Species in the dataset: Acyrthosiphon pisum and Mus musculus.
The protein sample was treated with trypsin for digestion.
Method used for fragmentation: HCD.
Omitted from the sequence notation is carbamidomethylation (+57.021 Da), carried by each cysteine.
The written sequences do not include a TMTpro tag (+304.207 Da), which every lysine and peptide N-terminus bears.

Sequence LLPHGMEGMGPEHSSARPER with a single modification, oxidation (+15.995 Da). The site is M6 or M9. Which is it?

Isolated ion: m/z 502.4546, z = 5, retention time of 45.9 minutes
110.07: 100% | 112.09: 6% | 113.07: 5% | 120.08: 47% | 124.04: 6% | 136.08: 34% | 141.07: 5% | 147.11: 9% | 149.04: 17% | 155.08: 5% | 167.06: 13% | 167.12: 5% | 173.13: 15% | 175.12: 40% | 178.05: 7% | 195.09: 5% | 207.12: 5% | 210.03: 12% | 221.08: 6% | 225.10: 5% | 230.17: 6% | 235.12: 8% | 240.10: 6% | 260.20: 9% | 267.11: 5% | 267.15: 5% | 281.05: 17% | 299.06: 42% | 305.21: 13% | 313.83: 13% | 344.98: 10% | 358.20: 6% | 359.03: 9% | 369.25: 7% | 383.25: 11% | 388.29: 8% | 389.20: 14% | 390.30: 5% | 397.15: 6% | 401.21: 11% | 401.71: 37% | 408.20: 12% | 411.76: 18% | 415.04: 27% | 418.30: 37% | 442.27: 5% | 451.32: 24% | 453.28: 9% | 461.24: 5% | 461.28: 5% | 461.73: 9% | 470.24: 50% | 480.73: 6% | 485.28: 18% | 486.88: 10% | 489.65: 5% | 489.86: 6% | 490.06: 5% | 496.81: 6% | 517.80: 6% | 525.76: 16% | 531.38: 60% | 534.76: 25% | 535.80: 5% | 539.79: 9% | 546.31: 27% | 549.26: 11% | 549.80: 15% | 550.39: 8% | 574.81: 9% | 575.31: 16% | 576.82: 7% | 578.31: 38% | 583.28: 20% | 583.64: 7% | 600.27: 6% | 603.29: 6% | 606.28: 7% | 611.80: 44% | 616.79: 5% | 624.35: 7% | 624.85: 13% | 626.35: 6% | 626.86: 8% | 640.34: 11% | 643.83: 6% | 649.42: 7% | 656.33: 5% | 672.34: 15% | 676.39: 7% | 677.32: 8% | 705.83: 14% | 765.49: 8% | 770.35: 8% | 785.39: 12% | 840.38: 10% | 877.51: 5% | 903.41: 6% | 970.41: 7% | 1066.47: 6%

The observation of b6++ at 485.28, b7++ at 549.80 and b8++ at 578.31 is consistent with M6 and inconsistent with M9. The modified residue is M6: LLPHGM[Oxidation]EGMGPEHSSARPER.

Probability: 0.99
Labelled peaks: 110.07 [H immonium], 112.09 [R-NH3 immonium], 155.08 [internal GP], 175.12 [y1], 195.09 [internal HG], 207.12 [internal PH-CO], 225.10 [internal HS], 235.12 [internal PH], 267.11 [internal EH], 305.21 [intact tag], 313.83 [y8+++], 358.20 [y6++], 383.25 [b4++], 389.20 [y10+++], 390.30 [a1], 401.21 [y3], 401.71 [y7++], 408.20 [y11+++], 411.76 [b5++], 418.30 [b1], 461.24 [y8-H2O++], 461.73 [y8-NH3++], 470.24 [y8++], 485.28 [b6++], 489.65 [prec-CH4SO^5], 489.86 [prec-CH4SO^5 iso1], 490.06 [prec-CH4SO^5 iso2], 525.76 [y9-H2O++], 531.38 [b2], 534.76 [y9++], 549.80 [b7++], 578.31 [b8++], 583.28 [y10++], 603.29 [y11-NH3++], 611.80 [y11++], 643.83 [b9++], 672.34 [b10++], 677.32 [y12++], 705.83 [y13++], 765.49 [b4], 770.35 [y14++], 785.39 [b12++]